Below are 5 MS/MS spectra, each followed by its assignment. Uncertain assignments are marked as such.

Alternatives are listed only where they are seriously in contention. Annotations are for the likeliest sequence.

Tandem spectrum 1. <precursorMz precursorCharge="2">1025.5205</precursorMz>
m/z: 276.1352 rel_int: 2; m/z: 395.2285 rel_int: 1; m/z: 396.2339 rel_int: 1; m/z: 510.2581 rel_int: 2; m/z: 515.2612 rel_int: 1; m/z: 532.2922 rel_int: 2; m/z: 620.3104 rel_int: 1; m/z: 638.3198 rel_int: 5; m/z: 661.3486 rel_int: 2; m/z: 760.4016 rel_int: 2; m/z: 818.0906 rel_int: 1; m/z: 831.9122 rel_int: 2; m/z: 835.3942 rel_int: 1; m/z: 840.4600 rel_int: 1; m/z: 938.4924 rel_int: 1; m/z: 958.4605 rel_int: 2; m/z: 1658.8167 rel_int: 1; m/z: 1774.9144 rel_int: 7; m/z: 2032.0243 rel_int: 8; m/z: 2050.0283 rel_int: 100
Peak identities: 395.2285 is y3, 510.2581 is y4, 638.3198 is y5, 1774.9144 is y16, 276.1352 is b2, 760.4016 is b7, 620.3104 is y5-H2O, 515.2612 is b5-H2O, 958.4605 is b9-H2O, 2050.0283 is p
Leading candidate: [+57.0215]-FAIGSQVSEHSIVQDFTK
Confidence: 40%
Alternative assignments: something unlisted 60%
Measured neutral mass: 2049.026 Da

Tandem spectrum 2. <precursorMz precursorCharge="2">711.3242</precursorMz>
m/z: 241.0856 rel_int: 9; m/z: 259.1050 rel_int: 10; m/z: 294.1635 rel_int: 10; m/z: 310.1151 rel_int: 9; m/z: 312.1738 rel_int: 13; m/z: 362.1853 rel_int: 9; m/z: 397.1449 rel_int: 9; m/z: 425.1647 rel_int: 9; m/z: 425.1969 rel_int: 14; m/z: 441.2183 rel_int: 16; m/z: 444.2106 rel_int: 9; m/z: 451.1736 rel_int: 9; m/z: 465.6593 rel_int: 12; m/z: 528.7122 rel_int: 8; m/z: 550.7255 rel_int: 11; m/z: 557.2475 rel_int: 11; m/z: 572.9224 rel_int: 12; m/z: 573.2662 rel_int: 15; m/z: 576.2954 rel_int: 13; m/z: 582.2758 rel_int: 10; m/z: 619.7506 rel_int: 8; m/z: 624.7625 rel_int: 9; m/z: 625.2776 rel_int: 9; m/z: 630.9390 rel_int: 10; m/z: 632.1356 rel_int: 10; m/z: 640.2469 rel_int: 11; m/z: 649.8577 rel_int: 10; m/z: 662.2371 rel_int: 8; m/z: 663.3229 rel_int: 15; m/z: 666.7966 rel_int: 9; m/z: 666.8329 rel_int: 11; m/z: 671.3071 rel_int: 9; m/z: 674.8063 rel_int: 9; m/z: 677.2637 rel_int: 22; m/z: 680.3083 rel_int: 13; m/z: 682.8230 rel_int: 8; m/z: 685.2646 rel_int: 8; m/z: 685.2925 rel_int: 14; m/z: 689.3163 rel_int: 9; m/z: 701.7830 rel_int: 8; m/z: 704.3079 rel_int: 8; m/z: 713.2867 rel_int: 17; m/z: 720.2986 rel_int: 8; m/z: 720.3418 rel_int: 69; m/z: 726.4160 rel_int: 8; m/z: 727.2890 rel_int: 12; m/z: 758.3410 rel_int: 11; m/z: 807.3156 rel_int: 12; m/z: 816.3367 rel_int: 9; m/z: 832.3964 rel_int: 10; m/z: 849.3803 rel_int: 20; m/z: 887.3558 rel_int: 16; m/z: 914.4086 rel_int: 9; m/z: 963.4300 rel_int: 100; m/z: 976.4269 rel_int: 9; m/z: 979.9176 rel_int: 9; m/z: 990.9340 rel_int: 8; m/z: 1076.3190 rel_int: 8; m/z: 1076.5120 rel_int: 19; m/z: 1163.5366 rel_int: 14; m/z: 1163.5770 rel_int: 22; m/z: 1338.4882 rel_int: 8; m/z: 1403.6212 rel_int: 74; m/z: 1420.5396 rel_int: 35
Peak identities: 312.1738 is y2, 576.2954 is y4, 663.3229 is y5, 720.3418 is y6, 849.3803 is y7, 425.1969 is y7²⁺, 963.4300 is y8, 1076.5120 is y9, 1163.5366 is y10, 582.2758 is y10²⁺, 259.1050 is b2, 573.2662 is b5, 444.2106 is int SINE
Leading candidate: [+57.0215]-NSSINEGSTYHR
Confidence: 70%
Alternative assignments: something unlisted 30%
Measured neutral mass: 1420.634 Da

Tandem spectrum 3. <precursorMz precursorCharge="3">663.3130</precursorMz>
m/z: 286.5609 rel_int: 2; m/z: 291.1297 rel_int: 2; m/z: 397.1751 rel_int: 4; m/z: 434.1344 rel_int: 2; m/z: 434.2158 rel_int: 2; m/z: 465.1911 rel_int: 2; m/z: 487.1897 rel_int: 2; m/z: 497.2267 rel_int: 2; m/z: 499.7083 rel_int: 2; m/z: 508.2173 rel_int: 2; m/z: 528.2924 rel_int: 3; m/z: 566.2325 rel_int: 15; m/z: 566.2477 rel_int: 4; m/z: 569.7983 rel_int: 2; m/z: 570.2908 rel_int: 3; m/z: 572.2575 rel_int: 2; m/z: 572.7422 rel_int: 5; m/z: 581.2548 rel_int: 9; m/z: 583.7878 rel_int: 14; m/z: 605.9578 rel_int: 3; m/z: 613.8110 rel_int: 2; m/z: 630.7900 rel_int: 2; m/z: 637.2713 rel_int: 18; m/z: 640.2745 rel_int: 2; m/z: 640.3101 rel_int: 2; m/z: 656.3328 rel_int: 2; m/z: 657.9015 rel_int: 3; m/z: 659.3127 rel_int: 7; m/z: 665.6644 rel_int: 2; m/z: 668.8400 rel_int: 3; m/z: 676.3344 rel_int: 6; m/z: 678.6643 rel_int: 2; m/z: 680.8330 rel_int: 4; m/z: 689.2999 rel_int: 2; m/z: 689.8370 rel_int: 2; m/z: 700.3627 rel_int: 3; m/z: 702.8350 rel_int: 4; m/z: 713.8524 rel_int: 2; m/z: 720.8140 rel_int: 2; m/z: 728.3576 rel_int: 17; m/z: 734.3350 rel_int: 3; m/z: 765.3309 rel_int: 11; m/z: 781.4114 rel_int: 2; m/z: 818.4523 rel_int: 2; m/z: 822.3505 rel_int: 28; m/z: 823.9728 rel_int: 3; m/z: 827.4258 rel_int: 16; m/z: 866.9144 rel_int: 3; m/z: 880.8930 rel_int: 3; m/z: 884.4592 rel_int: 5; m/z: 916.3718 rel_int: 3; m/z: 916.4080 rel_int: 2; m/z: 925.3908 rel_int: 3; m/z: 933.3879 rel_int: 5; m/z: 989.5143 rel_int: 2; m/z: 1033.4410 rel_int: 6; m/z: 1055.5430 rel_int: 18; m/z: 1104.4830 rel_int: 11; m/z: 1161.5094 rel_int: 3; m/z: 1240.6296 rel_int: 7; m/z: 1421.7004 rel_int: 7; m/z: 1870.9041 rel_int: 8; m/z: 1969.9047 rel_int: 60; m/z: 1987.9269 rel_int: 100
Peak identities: 566.2325 is y5, 637.2713 is y6, 765.3309 is y7, 822.3505 is y8, 1033.4410 is y10, 1104.4830 is y11, 1161.5094 is y12, 581.2548 is y12²⁺, 630.7900 is y13²⁺, 728.3576 is b7, 827.4258 is b8, 583.7878 is b12²⁺, 676.3344 is b14²⁺, 933.3879 is y9-NH3, 508.2173 is y10-H2O²⁺, 572.2575 is y12-H2O²⁺, 572.7422 is y12-NH3²⁺, 434.2158 is b9-NH3²⁺, 700.3627 is a7, 1987.9269 is p
Leading candidate: DGNKVDVVGAT[-18.0106]QGQAGSC[+57.0215]SR
Confidence: 40%
Alternative assignments: something unlisted 60%
Measured neutral mass: 1986.917 Da

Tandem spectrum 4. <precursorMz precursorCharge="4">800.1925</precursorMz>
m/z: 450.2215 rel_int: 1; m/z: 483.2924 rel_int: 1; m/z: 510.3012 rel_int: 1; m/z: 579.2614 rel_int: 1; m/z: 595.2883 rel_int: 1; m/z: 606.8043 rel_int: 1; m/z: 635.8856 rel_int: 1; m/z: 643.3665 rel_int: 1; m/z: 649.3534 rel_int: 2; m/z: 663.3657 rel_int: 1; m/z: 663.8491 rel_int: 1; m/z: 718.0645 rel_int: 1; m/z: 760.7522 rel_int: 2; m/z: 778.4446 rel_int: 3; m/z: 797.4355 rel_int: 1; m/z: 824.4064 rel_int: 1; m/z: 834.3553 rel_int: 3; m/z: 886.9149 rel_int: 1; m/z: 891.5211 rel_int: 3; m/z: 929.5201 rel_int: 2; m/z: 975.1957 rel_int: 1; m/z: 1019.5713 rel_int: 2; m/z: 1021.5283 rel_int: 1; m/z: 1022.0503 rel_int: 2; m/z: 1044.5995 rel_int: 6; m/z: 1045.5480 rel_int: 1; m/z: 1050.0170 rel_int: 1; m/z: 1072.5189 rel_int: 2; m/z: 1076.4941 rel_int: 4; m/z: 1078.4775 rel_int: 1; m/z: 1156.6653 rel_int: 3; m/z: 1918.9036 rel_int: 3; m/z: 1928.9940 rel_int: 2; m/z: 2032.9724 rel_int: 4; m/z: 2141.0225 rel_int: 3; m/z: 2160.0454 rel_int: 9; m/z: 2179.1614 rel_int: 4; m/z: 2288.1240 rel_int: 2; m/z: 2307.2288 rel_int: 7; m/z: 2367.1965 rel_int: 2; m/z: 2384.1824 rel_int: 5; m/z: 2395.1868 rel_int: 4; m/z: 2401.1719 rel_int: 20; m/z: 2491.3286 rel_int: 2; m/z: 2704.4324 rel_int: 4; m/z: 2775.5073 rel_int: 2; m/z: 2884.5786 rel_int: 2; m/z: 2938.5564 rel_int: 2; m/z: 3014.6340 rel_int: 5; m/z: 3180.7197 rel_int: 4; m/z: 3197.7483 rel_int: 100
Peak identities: 778.4446 is y7, 891.5211 is y8, 1019.5713 is y9, 510.3012 is y9²⁺, 1156.6653 is y10, 1044.5995 is b9, 635.8856 is b11²⁺, 2179.1614 is b18, 2307.2288 is b19, 2491.3286 is b21, 2704.4324 is b23, 2775.5073 is b24, 2938.5564 is b25, 3197.7483 is p
Leading candidate: [+57.0215]-ALEVIRPAHILQEKEEQHQLAVNAYLK
Confidence: 15%
Alternative assignments: ALEVIRPAH[+57.0215]ILQEKEEQHQLAVNAYLK 15%; something unlisted 70%
Measured neutral mass: 3196.741 Da

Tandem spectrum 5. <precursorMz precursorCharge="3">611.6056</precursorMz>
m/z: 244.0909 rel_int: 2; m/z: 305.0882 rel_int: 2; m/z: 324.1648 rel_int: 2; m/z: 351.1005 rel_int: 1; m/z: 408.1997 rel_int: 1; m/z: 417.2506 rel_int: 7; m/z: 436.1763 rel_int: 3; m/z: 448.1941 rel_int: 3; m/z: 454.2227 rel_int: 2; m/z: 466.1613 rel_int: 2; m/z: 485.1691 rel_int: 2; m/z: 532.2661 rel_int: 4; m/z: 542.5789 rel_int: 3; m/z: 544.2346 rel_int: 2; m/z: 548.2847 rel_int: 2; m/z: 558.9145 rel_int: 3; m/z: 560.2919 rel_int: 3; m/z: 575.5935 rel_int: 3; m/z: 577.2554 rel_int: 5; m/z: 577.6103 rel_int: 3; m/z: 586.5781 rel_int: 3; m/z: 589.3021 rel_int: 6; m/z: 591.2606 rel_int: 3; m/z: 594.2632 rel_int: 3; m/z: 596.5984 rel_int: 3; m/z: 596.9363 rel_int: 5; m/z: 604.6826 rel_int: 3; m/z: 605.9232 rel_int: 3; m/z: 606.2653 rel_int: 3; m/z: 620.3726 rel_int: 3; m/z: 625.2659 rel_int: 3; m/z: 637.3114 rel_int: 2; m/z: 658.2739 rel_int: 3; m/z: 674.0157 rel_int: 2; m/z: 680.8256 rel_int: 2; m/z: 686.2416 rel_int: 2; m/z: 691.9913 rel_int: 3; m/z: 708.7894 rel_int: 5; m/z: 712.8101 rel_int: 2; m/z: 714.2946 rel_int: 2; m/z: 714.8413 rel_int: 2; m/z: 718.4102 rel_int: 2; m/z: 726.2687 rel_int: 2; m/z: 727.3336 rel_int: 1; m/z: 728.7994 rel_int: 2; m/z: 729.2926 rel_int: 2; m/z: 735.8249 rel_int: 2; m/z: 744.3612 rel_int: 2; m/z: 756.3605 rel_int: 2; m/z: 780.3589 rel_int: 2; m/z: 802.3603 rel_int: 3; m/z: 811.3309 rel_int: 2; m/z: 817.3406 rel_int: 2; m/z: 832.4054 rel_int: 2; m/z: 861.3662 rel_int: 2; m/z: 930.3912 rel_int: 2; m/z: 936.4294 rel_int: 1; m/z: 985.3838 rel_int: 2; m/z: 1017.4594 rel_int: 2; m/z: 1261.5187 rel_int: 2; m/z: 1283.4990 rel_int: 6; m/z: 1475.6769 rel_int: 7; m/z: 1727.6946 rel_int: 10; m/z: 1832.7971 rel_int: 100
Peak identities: 417.2506 is y3, 589.3021 is y4, 832.4054 is y6, 680.8256 is y10²⁺, 1475.6769 is y11, 802.3603 is y12²⁺, 708.7894 is b11²⁺, 408.1997 is y6-NH3²⁺, 594.2632 is y9-NH3²⁺, 605.9232 is p-NH3³⁺, 1832.7971 is p
Leading candidate: DNQDREENDKD[+57.0215]LER
Confidence: 15%
Alternative assignments: DNQDREENDK[+57.0215]DLER 10%; DNQDREEND[+57.0215]KDLER 5%; something unlisted 70%
Measured neutral mass: 1831.795 Da

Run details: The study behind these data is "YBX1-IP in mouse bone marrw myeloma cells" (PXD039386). The sample comes from Mus musculus. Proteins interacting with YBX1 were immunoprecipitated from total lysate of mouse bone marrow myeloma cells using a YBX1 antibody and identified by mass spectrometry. Conditions of this sample: material: bone marrow myeloma cells; treatment: immunoprecipitation with anti-YBX1 antibody; extract: YBX1 immunoprecipitate, in-gel trypsin digest. Proteolysis: trypsin. The instrument was Q Exactive HF, and the fragmentation method was CID.